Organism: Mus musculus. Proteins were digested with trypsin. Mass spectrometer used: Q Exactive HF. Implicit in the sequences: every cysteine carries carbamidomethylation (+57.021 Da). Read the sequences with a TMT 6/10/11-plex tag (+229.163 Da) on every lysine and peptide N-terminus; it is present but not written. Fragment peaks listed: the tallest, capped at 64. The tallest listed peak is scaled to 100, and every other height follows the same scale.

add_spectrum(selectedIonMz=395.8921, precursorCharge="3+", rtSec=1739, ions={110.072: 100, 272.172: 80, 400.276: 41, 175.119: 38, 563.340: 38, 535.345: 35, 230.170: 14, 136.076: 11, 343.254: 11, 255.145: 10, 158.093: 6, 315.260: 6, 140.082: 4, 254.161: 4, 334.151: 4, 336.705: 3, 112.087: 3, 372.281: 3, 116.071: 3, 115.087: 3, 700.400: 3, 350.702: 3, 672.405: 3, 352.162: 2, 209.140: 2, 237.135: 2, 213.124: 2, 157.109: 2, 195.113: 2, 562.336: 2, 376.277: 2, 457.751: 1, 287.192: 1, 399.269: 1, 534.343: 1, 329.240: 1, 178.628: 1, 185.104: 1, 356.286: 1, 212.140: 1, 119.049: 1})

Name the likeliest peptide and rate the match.
1. LGYHVDPR [very strong]

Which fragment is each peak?
110.07 [H immonium], 112.09 [R-NH3 immonium], 136.08 [Y immonium], 157.11 [y1-H2O], 158.09 [y1-NH3], 175.12 [y1], 209.14 [internal HV-CO], 230.17 [whole tag], 237.14 [internal HV], 254.16 [y2-H2O], 255.15 [y2-NH3], 272.17 [y2], 315.26 [a1], 343.25 [b1], 350.70 [b4^2], 352.16 [internal HVD], 372.28 [a2], 400.28 [b2], 457.75 [b6^2], 535.35 [a3], 563.34 [b3], 672.41 [a4], 700.40 [b4]